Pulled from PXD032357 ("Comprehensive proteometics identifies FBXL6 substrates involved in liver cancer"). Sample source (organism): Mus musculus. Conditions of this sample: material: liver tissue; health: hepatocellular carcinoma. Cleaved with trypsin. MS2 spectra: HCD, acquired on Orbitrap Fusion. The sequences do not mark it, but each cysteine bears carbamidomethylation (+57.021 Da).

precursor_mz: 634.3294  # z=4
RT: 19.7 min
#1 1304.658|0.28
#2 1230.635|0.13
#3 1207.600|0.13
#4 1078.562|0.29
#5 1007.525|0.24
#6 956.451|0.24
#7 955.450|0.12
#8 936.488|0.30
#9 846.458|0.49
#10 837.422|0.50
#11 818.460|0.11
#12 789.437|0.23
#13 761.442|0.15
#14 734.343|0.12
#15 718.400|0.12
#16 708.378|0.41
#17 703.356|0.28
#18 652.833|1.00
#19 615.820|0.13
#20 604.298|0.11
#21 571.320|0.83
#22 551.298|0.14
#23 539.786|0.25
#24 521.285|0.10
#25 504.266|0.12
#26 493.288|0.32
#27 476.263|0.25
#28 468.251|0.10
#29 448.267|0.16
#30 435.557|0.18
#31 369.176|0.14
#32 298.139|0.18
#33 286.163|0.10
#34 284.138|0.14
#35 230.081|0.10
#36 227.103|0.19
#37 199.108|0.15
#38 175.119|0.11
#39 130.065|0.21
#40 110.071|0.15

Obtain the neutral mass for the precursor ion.
(m/z − 1.00728) × 4 = 2533.288 Da.

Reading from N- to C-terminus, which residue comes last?
Arginine (R).

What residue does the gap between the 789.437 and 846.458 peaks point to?
The residue mass of glycine (G) is 57.021, which matches the gap of 57.021.

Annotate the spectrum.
[(175.119, "y1"), (571.320, "y5"), (286.163, "y5^2"), (708.378, "y6"), (837.422, "y7"), (936.488, "y8"), (1007.525, "y9"), (504.266, "y9^2"), (1078.562, "y10"), (539.786, "y10^2"), (1207.600, "y11"), (1304.658, "y12"), (652.833, "y12^2"), (435.557, "y12^3"), (703.356, "y13^2"), (476.263, "b4"), (718.400, "b5"), (789.437, "b6"), (846.458, "b7"), (1230.635, "b10"), (615.820, "b10^2"), (448.267, "a4"), (761.442, "a6"), (818.460, "a7"), (199.108, "int TP"), (227.103, "int PE"), (284.138, "int PW"), (298.139, "int PEA"), (369.176, "int PEAA"), (110.071, "H immonium")]

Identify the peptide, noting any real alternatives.
RGYVK[GG]AGPWTPEAAVEHPEAVR - confident, 99%

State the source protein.
Betaine--homocysteine S-methyltransferase 1 (Bhmt, O35490), residues 36 to 57; the same sequence is also encoded elsewhere (other genes: 1).

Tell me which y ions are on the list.
y1, y5, y6, y7, y8, y9, y10, y11, y12 and y13.